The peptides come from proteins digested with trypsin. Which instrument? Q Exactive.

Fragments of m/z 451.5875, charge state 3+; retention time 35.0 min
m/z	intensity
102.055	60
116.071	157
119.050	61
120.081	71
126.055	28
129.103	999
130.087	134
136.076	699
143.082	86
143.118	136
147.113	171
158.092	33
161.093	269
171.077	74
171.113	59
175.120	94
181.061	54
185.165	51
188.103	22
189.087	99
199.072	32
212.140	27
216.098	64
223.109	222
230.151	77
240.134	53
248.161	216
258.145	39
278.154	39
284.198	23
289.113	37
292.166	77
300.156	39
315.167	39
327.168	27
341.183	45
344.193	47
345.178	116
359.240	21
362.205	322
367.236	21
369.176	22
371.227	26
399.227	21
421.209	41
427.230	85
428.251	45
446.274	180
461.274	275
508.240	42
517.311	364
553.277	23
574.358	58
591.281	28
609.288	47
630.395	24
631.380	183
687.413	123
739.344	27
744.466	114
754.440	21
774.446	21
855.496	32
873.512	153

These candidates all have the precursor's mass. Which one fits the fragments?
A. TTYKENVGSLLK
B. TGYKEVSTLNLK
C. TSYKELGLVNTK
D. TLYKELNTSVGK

TSYKELGLVNTK, choice C. Matched fragment ions of the b and y series: 2 for A, 1 for B, 10 for C and 1 for D.

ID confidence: high, 99%
What each peak is: 147.113: y1+; 248.161: y2+; 362.205: y3+; 461.274: y4+; 574.358: y5+; 631.380: y6+; 744.466: y7+; 873.512: y8+; 189.087: b2+; 609.288: b5+; 129.103: y1-H2O+; 130.087: y1-NH3+; 230.151: y2-H2O+; 116.071: y2-NH3++; 344.193: y3-H2O+; 345.178: y3-NH3+; 855.496: y8-H2O+; 428.251: y8-H2O++; 171.077: b2-H2O+; 591.281: b5-H2O+; 161.093: a2+; 143.118: internal LG-CO; 171.113: internal LG; 188.103: internal NT-CO; 216.098: internal NT; 240.134: internal KE-H2O; 258.145: internal KE; 284.198: internal LGL; 292.166: internal YK; 300.156: internal ELG; 315.167: internal VNT; 371.227: internal KEL; 421.209: internal YKE; 508.240: internal SYKE; 102.055: imm. E; 136.076: imm. Y
Another precursor seems to contribute: ESGLASLAR [z=2] - 175.120: y1+; 359.240: y3+; 446.274: y4+; 517.311: y5+; 630.395: y6+; 687.413: y7+; 774.446: y8+